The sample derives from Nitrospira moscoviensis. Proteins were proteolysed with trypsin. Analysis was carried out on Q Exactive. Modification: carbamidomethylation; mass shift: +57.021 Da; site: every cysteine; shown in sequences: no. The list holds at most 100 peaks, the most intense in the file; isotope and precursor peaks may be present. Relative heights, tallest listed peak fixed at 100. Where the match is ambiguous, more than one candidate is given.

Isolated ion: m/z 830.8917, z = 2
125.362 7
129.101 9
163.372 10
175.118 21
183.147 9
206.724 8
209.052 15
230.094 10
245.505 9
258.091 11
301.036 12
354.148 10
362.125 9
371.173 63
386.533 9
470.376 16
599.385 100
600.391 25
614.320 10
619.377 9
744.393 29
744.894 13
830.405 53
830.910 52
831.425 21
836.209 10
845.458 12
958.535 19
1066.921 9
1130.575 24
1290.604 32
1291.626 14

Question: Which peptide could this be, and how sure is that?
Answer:
  CPICGDIMDPTILR (99%)

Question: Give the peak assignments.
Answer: 175.118 is y1, 230.094 is a2, 258.091 is b2, 371.173 is b3, 599.385 is y5, 600.391 is y5 isotope, 845.458 is y7, 958.535 is y8, 1130.575 is y10, 1290.604 is y11

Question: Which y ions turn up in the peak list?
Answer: y1, y5, y7, y8, y10 and y11.

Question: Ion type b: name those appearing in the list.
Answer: b2 and b3.

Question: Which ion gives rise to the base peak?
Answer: The m/z 599.385 peak is y5, meaning the last 5 residues (PTILR), charge 1+.

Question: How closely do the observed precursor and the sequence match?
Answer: The deviation from the calculated m/z of 830.8964 is -5.7 ppm.